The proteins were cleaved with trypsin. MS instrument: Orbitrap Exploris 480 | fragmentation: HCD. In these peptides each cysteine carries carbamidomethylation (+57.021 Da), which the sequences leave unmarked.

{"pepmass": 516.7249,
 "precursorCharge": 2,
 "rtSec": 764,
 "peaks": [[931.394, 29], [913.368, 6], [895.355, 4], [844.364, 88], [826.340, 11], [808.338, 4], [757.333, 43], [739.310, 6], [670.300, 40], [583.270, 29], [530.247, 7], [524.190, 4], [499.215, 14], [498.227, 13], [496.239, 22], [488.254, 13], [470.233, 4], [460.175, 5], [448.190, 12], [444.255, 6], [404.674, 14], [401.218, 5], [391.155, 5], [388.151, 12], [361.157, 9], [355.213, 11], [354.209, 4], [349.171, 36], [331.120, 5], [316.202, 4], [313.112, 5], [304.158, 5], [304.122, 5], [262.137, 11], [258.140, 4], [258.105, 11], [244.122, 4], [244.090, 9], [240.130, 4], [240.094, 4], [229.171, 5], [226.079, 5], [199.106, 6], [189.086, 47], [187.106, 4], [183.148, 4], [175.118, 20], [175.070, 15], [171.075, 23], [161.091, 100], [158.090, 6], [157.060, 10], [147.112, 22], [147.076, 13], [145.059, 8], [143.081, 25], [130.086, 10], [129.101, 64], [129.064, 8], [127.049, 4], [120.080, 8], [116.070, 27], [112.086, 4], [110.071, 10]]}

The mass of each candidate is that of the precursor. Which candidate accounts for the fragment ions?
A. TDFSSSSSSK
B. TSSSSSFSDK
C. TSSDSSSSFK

The answer is TSSSSSFSDK, option B. b and y ions matched to peaks: 2 for A, 10 for B and 5 for C.

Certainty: firm, 99%
Fragment ions: a2 at 161.091, y8 at 844.364, y1-H2O at 129.101, b2 at 189.086, y7 at 757.333, y6 at 670.300, y3 at 349.171, y9 at 931.394, y5 at 583.270, b2-H2O at 171.075, y1 at 147.112, y4 at 496.239, int. SS at 175.070, int. SS-CO at 147.076, b3-H2O at 258.105, y2 at 262.137, y1-NH3 at 130.086, int. SS-H2O at 157.060, imm(F) at 120.080